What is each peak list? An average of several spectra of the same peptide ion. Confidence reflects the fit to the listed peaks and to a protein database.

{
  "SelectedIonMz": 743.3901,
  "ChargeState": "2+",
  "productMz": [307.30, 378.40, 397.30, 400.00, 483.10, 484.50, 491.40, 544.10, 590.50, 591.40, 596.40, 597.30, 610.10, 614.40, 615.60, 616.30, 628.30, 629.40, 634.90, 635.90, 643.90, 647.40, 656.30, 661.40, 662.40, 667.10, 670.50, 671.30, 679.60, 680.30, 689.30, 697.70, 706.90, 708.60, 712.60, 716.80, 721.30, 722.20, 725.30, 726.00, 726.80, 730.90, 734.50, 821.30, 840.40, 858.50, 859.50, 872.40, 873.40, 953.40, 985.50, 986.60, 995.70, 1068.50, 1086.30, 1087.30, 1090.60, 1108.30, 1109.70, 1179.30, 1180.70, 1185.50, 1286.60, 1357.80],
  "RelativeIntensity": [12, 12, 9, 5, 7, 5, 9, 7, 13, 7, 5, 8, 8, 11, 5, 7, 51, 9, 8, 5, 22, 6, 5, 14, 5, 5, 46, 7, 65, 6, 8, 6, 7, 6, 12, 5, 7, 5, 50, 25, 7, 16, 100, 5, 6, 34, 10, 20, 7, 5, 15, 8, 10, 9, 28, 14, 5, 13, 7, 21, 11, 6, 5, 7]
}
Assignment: KATVTLEDHLAC[Carbamidomethyl]K
Reliability: confident, 99%
Modified residues: carbamidomethylation on C12 | Molecular formula: C63H108N18O21S | Explained intensity: 68% | Bonds covered: 10 of 12 | Protein: Platelet-derived growth factor subunit B (PDGFB, P01127)
Peak annotations:
* 307.30 = y2+
* 378.40 = y3+
* 491.40 = y4+
* 628.30 = y5+
* 872.40 = y7+
* 985.50 = y8+
* 1086.30 = y9+
* 1185.50 = y10+
* 1286.60 = y11+
* 643.90 = y11++
* 1357.80 = y12+
* 679.60 = y12++
* 614.40 = b6+
* 858.50 = b8+
* 995.70 = b9+
* 590.50 = b11++
* 1068.50 = y9-H2O+
* 596.40 = b6-H2O+
* 597.30 = b6-NH3+
* 840.40 = b8-H2O+
* 1090.60 = b10-H2O+
* 670.50 = b12++ or y12-H2O++
* 725.30 = b7-H2O+ or y6-H2O+
* 734.50 = parent-H2O++
* 615.60 = b6+ 13C
* 629.40 = y5+ 13C
* 859.50 = b8+ 13C
* 873.40 = y7+ 13C
* 986.60 = y8+ 13C
* 1087.30 = y9+ 13C

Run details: Taxon: Homo sapiens. Acquired with CID fragmentation. The fragment scans are low resolution (about ±0.5 m/z).